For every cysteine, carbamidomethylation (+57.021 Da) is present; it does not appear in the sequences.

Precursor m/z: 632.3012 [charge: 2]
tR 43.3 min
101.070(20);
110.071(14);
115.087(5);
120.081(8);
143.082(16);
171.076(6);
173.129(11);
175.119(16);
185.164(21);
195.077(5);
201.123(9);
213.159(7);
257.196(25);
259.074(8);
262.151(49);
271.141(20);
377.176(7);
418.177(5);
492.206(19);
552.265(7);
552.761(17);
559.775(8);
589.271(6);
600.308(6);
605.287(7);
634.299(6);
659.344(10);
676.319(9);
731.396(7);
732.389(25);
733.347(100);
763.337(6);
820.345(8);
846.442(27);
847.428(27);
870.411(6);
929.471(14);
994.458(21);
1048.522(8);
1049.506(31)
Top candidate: AAQM[Oxidation]LGALDDSR, near certain, 99%
Mods: oxidation on M4
Calculated mass: 1262.5925 Da
Precursor error: -3.7 ppm
Cleavages seen: 10 of 11
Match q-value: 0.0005
Measured neutral mass: 1262.588 Da
Order not fixed by the main ion series: none
Fragment matches: 175.119 y1 | 262.151 y2 | 377.176 y3 | 492.206 y4 | 605.287 y5 | 676.319 y6 | 733.347 y7 | 846.442 y8 | 143.082 b2 | 271.141 b3 | 418.177 b4 | 929.471 y9-64 | 552.265 y10-18^2 | 552.761 y10-17^2 | 870.411 b9-17 | 115.087 a2 | 600.308 precursor-64^2 | 101.070 Q immonium

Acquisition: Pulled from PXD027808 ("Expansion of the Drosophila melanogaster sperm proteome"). Origin (species): Drosophila melanogaster. Sample details: strain: w1118; material: sperm from seminal vesicles; time: 7 days old; medium: cornmeal medium. Peptides were generated by digestion with trypsin. MS used: Q Exactive.